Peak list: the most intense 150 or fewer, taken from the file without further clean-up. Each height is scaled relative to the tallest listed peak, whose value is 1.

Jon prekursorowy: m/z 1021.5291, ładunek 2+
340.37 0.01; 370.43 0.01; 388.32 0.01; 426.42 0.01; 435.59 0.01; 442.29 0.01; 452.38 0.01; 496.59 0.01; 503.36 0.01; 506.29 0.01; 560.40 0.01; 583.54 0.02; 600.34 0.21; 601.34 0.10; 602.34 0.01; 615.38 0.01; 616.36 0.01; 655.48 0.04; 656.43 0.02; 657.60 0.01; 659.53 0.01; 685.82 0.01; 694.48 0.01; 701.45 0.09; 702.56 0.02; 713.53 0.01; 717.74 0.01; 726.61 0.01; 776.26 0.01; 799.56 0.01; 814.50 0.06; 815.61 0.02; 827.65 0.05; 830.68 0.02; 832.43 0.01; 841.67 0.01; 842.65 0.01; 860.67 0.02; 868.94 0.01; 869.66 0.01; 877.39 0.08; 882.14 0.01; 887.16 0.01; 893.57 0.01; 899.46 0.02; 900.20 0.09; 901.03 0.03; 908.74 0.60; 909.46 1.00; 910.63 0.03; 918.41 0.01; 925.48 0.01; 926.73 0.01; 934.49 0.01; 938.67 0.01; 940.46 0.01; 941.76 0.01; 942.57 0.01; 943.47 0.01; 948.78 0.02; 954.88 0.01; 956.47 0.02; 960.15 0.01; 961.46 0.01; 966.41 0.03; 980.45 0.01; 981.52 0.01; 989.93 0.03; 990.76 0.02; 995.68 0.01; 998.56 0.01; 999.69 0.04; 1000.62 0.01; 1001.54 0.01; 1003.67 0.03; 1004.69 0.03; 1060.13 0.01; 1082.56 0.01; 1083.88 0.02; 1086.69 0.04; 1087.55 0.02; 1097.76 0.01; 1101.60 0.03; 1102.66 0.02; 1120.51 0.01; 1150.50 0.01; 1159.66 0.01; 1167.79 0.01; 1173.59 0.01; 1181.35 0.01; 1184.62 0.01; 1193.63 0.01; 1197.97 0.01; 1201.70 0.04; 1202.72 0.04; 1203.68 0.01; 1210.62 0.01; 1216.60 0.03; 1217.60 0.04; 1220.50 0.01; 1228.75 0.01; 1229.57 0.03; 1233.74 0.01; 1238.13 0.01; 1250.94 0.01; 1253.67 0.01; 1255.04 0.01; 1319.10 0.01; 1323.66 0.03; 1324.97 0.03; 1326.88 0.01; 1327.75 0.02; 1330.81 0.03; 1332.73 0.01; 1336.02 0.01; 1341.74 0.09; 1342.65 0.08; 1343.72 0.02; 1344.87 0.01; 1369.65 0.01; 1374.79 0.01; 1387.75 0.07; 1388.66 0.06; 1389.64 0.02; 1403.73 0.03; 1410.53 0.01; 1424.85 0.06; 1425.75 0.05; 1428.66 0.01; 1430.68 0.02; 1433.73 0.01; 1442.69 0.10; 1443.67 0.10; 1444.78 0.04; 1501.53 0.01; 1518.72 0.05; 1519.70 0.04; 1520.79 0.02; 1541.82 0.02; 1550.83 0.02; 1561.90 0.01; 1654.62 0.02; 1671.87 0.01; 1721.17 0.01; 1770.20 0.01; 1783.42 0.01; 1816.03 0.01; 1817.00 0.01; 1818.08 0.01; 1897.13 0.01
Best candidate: ILPSIMGEDSGQLTPDQLK
Confidence in the match: 99%
Chemical formula: C88H148N22O31S
Monoisotopic mass: 2041.0402 Da
Mass error: +1.7 ppm
Share of listed intensity explained: 39%
Backbone bonds with an ion: 10 of 18
Residues whose order the peaks leave open: P3-I5, G11-Q12, P15-K19
Fragment annotation:
* 600.34 = y5
* 701.45 = y6
* 814.50 = y7
* 999.69 = y9
* 1086.69 = y10
* 1201.70 = y11
* 1330.81 = y12
* 1387.75 = y13
* 1518.72 = y14
* 908.74 = y17^2
* 655.48 = b6
* 956.47 = b9
* 1341.74 = b13
* 1442.69 = b14
* 899.46 = y17-18^2
* 1323.66 = b13-18
* 1424.85 = b14-18
* 656.43 = b6 isotope
* 702.56 = y6 isotope
* 815.61 = y7 isotope
* 1000.62 = y9 isotope
* 1087.55 = y10 isotope
* 1342.65 = b13 isotope
* 1388.66 = y13 isotope
* 1443.67 = b14 isotope
* 1519.70 = y14 isotope

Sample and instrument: The study covers Bathymodiolus thermophilus and Bathymodiolus azoricus. Protein cleavage by trypsin. The fragment scans are low resolution (about ±0.5 m/z).